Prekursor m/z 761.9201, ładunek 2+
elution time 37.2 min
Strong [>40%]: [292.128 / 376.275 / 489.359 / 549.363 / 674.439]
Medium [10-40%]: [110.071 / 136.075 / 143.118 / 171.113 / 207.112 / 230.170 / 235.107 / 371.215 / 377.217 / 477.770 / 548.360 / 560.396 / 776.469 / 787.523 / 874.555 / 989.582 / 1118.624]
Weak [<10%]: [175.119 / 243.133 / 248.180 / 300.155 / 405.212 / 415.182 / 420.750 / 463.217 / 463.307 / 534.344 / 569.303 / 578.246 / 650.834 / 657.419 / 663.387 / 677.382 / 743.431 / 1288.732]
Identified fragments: {"376.275": "y1 +K[TMT6plex]", "489.359": "y2 +I", "560.396": "y3 +A", "674.439": "y4 +N", "787.523": "y5 +I", "874.555": "y6 +S", "989.582": "y7 +D", "1118.624": "y8 +E", "1288.732": "y10 +GL", "235.107": "b2 +AY", "292.128": "b3 +G", "405.212": "b4 +L", "657.419": "y4-NH3", "207.112": "a2", "377.217": "a4", "143.118": "int(GL-CO)", "171.113": "int(GL)", "243.133": "int(LE)", "300.155": "int(GLE)", "415.182": "int(GLED)", "463.217": "int(YGLE)", "136.075": "imm. Y", "230.170": "cleaved tag"}
Best candidate: AYGLEDSINAIK[TMT6plex]
ID confidence: very strong
Elemental formula: C65[13C]4H112N15[15N]O22 | Calculated monoisotopic mass: 1521.8242 Da | Share of listed intensity explained: 77% | From protein: Glycine betaine/L-proline ABC transporter substrate-binding protein ProX (proX, A0A6P1ZF96) | Location: 176-187 | Protein's organism: Oceanidesulfovibrio marinus | Order not shown by the fragments: A1-Y2

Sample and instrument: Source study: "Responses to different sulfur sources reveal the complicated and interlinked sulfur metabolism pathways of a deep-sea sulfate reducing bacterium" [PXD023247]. The material is from Oceanidesulfovibrio marinus. Recorded for this sample: run type: fraction series; strain: CS1; material: cells. Digestion of the proteins employed trypsin. These are HCD spectra acquired on Q Exactive Plus.